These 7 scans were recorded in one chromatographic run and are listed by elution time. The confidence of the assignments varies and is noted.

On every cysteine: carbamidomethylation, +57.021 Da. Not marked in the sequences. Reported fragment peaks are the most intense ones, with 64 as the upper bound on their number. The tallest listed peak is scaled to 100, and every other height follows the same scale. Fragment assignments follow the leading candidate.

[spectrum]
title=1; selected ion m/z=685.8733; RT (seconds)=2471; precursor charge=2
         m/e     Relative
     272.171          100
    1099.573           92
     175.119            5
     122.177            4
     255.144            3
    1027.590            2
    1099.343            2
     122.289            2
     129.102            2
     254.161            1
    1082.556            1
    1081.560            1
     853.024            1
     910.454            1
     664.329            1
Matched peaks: y1 +R at 175.12, y2 +P at 272.17, b10 at 1099.57, y2-H2O at 254.16, y2-NH3 at 255.14, b10-H2O at 1081.56, b10-NH3 at 1082.56
First choice: GTIIRQEVSDPR
Confidence in the match: 0.60
Neutral mass: 1369.732 Da

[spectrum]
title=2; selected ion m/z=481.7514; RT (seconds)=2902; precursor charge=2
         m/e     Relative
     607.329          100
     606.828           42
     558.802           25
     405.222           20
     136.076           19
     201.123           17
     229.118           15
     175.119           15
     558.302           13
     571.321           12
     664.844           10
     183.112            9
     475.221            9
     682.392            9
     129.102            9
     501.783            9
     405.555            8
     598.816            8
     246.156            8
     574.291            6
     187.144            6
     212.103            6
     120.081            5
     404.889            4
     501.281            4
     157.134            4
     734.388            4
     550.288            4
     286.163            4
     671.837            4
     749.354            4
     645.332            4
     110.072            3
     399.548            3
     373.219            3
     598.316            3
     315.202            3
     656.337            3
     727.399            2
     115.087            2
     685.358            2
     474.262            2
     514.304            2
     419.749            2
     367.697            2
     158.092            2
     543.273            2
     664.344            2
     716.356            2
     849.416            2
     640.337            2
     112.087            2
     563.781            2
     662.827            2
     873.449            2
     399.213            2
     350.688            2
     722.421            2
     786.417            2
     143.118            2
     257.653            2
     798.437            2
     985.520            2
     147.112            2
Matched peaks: y1 +R at 175.12, y3 +PT at 373.22, y4 +T at 474.26, y5 +P at 571.32, y5++ at 286.16, y6 +Y at 734.39, y6++ at 367.70, y7 +D at 849.42, b2 +LD at 229.12, y1-NH3 at 158.09, a2 at 201.12, imm R-NH3 at 112.09, imm Y at 136.08
First choice: LDYPTPTR
Confidence in the match: 0.99
Modified residues: none; Calculated monoisotopic mass: 961.4869 Da; Cleavages seen: 6 of 7; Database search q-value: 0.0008; Neutral mass: 961.488 Da; Order taken from the database: P6-T7

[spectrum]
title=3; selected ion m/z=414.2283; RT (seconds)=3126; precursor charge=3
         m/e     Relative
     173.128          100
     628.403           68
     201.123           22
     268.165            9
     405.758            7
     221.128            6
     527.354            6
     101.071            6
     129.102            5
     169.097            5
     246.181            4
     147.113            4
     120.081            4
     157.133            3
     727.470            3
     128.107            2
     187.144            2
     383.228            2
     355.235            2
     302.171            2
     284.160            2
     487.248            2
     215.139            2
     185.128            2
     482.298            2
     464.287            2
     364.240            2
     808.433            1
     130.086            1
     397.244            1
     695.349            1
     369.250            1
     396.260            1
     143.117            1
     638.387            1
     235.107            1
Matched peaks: y1 +K at 147.11, y5 at 487.25, y7 +AH at 695.35, y8 +I at 808.43, y1-H2O at 129.10, y1-NH3 at 130.09, a2 at 221.13, imm F at 120.08
First choice: TFAIIAHPDAGK
Confidence in the match: 0.90
Modified residues: none; Calculated monoisotopic mass: 1239.6612 Da; Cleavages seen: 4 of 11; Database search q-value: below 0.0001; Neutral mass: 1239.663 Da; Order taken from the database: T1-I4, A6-H7, P8-G11
Probably co-isolated: TVTIPAVK/2 at m/z 414.76, with b2 at 201.12, y2 at 246.18, b3 at 302.17, y5 at 527.35, y6 at 628.40, y7 at 727.47

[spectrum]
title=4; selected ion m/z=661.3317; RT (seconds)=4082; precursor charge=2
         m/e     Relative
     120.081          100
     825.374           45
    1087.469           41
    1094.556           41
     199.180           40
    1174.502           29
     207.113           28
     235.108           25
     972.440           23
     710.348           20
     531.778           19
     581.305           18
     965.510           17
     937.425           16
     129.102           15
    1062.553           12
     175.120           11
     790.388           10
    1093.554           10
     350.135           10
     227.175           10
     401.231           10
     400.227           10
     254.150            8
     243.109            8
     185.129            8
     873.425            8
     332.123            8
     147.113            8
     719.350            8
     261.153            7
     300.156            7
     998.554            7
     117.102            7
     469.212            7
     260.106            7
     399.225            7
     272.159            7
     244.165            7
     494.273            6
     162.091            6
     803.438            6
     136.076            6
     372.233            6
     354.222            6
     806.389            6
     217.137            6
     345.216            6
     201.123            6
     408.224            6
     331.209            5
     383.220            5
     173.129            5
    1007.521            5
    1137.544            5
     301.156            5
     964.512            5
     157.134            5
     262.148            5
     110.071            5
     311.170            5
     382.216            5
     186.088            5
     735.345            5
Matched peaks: y1 +R at 175.12, y7 at 719.35, y8 +A at 790.39, y9 +M[Oxidation] at 937.43, y9++ at 469.21, y11 +SI at 1137.54, b2 +IA at 185.13, b3 +S at 272.16, y9-CH4SO at 873.43, b3-H2O at 254.15, a2 at 157.13, a3 at 244.17
First choice: IASIM[Oxidation]AGEGMLGR
Confidence in the match: 0.85
Other candidates: IASIMAGEGM[Oxidation]LGR - 0.05
Same sequence; the site is what is uncertain.
Modified residues: oxidation on M5; Calculated monoisotopic mass: 1320.6530 Da; Cleavages seen: 6 of 12; Neutral mass: 1320.649 Da; Order taken from the database: I1-A2, G7-G12
Probably co-isolated: FSDFDESYGVR/2 at m/z 661.29, with b2 at 235.11, y3 at 331.21, b3 at 350.14, y4 at 494.27, y5 at 581.31, y6 at 710.35, y7 at 825.37, y8 at 972.44, y9 at 1087.47, y10 at 1174.50

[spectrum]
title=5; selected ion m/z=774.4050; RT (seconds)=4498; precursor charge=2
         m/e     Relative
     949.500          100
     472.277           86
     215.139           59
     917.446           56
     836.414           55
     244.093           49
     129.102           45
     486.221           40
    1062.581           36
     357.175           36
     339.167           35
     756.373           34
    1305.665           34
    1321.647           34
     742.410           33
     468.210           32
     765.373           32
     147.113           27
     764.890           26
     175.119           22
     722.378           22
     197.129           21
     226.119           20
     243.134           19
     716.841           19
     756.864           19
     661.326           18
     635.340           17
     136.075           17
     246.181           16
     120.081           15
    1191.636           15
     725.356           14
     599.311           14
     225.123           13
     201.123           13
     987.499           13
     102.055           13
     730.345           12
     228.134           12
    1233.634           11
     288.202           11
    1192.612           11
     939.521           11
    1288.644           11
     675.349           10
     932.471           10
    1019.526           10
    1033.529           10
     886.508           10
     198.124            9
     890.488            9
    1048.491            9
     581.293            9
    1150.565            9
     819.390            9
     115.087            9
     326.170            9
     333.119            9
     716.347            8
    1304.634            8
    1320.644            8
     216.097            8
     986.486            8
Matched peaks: y1 +K at 147.11, y2 +V at 246.18, y4 +PE at 472.28, y5 +Y at 635.34, y6 +S at 722.38, y7 +N at 836.41, y8 +L at 949.50, y9 +I at 1062.58, y10 +E at 1191.64, y11 +N at 1305.67, b2 +EI at 243.13, b3 +N at 357.18, b4 +E at 486.22, b5 +I at 599.31, y1-H2O at 129.10, y7-NH3 at 819.39, y8-NH3 at 932.47, y11-NH3 at 1288.64, b2-H2O at 225.12, b3-H2O at 339.17, b4-H2O at 468.21, b5-H2O at 581.29, a1 at 102.06, a2 at 215.14, int NE-CO at 216.10, int IN at 228.13, int NE at 244.09, int PEV at 326.17, imm Y at 136.08
First choice: EINEILNSYPEVK
Confidence in the match: 0.99
Modified residues: none; Calculated monoisotopic mass: 1546.7879 Da; Cleavages seen: 10 of 12; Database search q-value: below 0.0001; Neutral mass: 1546.795 Da; Order taken from the database: E1-I2, P10-E11

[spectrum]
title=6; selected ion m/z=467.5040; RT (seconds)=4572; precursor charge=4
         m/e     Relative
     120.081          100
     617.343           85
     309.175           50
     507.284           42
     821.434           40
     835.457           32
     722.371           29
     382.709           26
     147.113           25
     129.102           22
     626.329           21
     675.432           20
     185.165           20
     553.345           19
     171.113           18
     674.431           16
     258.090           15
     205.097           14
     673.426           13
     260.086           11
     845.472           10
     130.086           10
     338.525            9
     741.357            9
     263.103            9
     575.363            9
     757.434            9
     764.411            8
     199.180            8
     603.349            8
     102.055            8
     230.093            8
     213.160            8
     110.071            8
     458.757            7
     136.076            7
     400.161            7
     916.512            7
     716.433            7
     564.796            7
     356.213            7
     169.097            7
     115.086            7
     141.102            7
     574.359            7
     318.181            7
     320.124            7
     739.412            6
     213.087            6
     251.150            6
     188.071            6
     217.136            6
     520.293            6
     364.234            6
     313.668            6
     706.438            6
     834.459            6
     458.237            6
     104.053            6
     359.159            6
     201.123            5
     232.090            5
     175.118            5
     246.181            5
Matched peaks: y1 +K at 147.11, y2 +V at 246.18, y5 +DKN at 603.35, y6 +I at 716.43, y7 +E at 845.47, y8 +A at 916.51, y8++ at 458.76, y9++ +P at 507.28, y9+++ at 338.53, y10++ +D at 564.80, b3 +IIH at 364.23, b5 +FD at 626.33, b5++ at 313.67, b6 +I at 739.41, y1-H2O at 129.10, y1-NH3 at 130.09, a2 at 199.18, int HFD at 400.16, imm E at 102.06, imm H at 110.07, imm F at 120.08
First choice: IIHFDIDPAEIDKNVK
Confidence in the match: 0.99
Modified residues: none; Calculated monoisotopic mass: 1865.9887 Da; Cleavages seen: 10 of 15; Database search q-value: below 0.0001; Neutral mass: 1865.987 Da; Order taken from the database: I1-H3, F4-D5, D12-N14
Probably co-isolated: IGFPVM[Oxidation]VR/2 at m/z 467.76, with b2 at 171.11, y1 at 175.12, b3 at 318.18, y4 at 520.29, y5 at 617.34, y6 at 764.41, y7 at 821.43

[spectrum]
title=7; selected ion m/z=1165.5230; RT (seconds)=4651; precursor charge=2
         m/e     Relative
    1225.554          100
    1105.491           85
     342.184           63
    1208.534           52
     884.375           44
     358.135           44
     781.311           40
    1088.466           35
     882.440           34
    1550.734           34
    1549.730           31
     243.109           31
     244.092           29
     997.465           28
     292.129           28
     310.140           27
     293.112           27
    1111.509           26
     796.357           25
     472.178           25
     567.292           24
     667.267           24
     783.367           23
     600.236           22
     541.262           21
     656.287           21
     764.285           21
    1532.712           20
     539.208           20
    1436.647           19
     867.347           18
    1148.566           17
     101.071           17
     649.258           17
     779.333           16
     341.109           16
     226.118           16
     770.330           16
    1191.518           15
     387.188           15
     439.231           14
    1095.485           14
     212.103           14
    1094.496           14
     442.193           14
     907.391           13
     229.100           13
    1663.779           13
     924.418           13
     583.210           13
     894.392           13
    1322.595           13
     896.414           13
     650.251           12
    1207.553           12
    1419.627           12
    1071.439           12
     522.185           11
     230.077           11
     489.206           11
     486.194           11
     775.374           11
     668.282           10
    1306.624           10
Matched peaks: y2 +QY at 310.14, y4 +ND at 539.21, y5 +Q at 667.27, y6 +N at 781.31, y7 +L at 894.39, y9 +PN at 1105.49, b2 +MP at 229.10, b3 +I at 342.18, b5 +PQ at 567.29, b7 +SE at 783.37, b8 +V at 882.44, b9 +D at 997.47, b10 +N at 1111.51, b11 +N at 1225.55, b12 +P at 1322.60, b13 +N at 1436.65, b14 +L at 1549.73, b15 +N at 1663.78, y2-H2O at 292.13, y2-NH3 at 293.11, y4-NH3 at 522.19, y5-H2O at 649.26, y6-NH3 at 764.29, y9-NH3 at 1088.47, b11-NH3 at 1208.53, b13-NH3 at 1419.63, b14-NH3 at 1532.71, int NP at 212.10, int PQ at 226.12, int DN at 230.08, int NQ at 243.11, int DQ at 244.09, int QND at 358.14, int NPNL at 439.23, int PQSE at 442.19, int NQND at 472.18, int QNDQ at 486.19, int PQSEV at 541.26, int PQSEVD at 656.29, imm Q at 101.07, b14 13C at 1550.73
First choice: MPIPQSEVDNNPNLNQNDQY
Confidence in the match: 0.98
Modified residues: none; Calculated monoisotopic mass: 2329.0281 Da; Cleavages seen: 14 of 19; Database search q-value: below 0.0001; Neutral mass: 2329.031 Da; Order taken from the database: M1-P2, P4-Q5, S6-E7, N17-D18, Q19-Y20

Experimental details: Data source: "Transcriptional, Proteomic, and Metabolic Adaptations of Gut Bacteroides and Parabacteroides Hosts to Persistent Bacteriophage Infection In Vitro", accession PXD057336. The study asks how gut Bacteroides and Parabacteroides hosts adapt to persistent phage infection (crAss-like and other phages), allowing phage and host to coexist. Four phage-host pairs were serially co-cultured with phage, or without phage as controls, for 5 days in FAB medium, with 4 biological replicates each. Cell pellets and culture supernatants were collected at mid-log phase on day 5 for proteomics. Protease used: trypsin. The fragmentation method was HCD, and the measurements were made on Orbitrap Exploris 480.